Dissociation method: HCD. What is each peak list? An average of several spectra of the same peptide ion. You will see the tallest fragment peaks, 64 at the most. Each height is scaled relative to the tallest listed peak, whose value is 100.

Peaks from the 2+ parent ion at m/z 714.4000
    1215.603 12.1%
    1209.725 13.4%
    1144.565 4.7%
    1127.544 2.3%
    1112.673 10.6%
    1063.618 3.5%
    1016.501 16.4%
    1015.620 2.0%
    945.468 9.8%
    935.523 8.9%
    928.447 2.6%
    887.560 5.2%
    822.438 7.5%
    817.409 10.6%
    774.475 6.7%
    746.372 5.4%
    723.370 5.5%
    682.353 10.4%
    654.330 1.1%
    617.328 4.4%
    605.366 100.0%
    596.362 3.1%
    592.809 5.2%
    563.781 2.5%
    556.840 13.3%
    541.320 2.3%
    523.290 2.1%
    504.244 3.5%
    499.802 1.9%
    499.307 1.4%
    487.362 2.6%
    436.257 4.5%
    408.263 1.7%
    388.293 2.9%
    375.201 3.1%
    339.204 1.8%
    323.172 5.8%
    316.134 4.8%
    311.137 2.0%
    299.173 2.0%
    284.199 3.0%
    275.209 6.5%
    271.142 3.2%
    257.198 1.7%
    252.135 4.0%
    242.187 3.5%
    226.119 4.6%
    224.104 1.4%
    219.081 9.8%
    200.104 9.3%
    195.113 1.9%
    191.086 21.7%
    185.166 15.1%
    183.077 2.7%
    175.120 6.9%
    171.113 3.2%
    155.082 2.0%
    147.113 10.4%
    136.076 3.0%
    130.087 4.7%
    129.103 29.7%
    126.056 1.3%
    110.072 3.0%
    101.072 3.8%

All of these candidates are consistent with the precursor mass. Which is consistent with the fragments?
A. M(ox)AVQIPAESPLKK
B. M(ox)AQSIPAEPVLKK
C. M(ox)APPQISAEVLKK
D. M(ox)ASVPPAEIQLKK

C, namely M(ox)APPQISAEVLKK. b and y ions matched: 6 for A, 8 for B, 14 for C and 6 for D.

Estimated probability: 99%
Identified fragments:
147.113 y1
275.209 y2
388.293 y3
487.362 y4
774.475 y7
887.560 y8
1015.620 y9
1112.673 y10
556.840 y10(2+)
1209.725 y11
605.366 y11(2+)
219.081 b2
316.134 b3
654.330 b6
129.103 y1-H2O
130.087 y1-NH3
257.198 y2-H2O
499.307 y9-H2O(2+)
499.802 y9-NH3(2+)
596.362 y11-H2O(2+)
155.082 b2-CH4SO
252.135 b3-CH4SO
191.086 a2
195.113 int(PP)
226.119 int(PQ)
242.187 int(LK)
323.172 int(PPQ)
339.204 int(PQI)
436.257 int(PPQI)
523.290 int(PPQIS)
101.072 imm Q